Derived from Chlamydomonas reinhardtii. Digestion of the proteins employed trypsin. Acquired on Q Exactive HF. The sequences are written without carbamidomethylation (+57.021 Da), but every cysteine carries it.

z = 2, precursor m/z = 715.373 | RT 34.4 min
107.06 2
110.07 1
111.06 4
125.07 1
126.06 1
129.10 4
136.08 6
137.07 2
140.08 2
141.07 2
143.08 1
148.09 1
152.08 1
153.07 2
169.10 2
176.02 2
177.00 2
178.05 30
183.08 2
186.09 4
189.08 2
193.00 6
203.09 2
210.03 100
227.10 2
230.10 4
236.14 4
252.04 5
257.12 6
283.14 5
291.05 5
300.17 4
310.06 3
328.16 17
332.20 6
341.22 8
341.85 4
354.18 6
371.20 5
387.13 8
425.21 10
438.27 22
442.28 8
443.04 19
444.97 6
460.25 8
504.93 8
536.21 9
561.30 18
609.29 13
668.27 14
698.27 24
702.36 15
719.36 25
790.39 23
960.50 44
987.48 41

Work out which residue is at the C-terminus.
Lysine (K).

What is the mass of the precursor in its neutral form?
1428.731 Da, calculated as (m/z − 1.00728) × 2.

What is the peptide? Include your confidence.
GGAAAAAGLAGTTGAGGAK [99%]

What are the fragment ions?
129.10: y(1)-H2O | 186.09: b(3) | 257.12: b(4) | 328.16: b(5) | 332.20: y(4) | 460.25: y(6) | 561.30: y(7) | 719.36: y(9) | 790.39: y(10) | 960.50: y(12)